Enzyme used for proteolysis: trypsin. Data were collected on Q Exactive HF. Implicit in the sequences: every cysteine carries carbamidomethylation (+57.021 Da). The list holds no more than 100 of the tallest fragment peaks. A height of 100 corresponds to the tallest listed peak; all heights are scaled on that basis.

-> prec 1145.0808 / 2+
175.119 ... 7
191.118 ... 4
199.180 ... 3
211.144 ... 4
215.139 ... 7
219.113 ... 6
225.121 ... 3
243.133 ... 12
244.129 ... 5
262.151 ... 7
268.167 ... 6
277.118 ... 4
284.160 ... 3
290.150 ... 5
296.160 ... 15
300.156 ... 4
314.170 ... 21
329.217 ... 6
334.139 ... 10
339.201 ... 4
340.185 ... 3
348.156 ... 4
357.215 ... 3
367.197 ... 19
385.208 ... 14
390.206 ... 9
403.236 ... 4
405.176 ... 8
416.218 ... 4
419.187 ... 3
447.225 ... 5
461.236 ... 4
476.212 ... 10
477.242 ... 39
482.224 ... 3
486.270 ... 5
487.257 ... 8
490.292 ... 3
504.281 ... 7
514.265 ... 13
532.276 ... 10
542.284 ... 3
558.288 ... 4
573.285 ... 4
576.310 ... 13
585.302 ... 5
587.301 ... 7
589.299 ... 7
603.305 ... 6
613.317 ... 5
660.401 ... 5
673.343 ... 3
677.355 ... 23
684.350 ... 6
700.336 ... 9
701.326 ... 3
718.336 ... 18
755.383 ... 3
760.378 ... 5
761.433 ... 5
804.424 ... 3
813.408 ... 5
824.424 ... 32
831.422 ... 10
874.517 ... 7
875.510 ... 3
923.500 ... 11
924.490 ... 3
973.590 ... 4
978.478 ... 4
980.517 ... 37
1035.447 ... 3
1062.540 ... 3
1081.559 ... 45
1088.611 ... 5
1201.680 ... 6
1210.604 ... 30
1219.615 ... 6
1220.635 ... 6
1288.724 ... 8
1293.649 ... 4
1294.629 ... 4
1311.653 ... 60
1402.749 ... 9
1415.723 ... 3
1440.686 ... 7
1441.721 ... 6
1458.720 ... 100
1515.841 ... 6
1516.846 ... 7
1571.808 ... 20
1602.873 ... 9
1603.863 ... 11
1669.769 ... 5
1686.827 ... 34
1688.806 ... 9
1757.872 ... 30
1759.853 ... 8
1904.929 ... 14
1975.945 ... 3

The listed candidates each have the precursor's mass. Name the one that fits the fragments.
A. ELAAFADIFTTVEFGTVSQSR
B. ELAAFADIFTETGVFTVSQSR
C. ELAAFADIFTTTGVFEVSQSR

Chosen: B (ELAAFADIFTETGVFTVSQSR). Matched b and y ions stand at 22 for A, 26 for B and 21 for C.

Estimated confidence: 90%
Fragment annotation: 1458.72 -> y13, 1311.65 -> y12, 1081.56 -> y10, 477.24 -> y4, 980.52 -> y9, 1686.83 -> y15, 824.42 -> y7, 1757.87 -> y16, 1210.60 -> y11, 677.36 -> y6, 314.17 -> b3, 1571.81 -> y14, 367.20 -> b4-H2O, 718.34 -> b7, 296.16 -> b3-H2O, 1904.93 -> y17, 385.21 -> b4, 514.27 -> b5-H2O, 576.31 -> y5, 243.13 -> b2, 923.50 -> y8, 334.14 -> FAD internal, 532.28 -> b5, 831.42 -> b8, 700.34 -> b7-H2O, 390.21 -> y3, 405.18 -> AFAD internal, 175.12 -> y1, 262.15 -> y2, 215.14 -> a2, 504.28 -> a5, 219.11 -> AF internal, 603.31 -> b6, 290.15 -> AAF internal, 585.30 -> b6-H2O, 813.41 -> b8-H2O, 447.23 -> FADI internal, 1293.65 -> y12-H2O, 300.16 -> ADI internal, 403.24 -> LAAF internal, 1294.63 -> y12-NH3, 191.12 -> AF-CO internal, 978.48 -> b9, 1975.95 -> y18, 225.12 -> b2-H2O
Likely also present: VSGITDLSLNSIDVLTGIETLK, 2+, precursor 1144.64. Ions: 244.13 -> b3, 357.22 -> b4, 573.29 -> b6, 874.52 -> y8, 973.59 -> y9, 1088.61 -> y10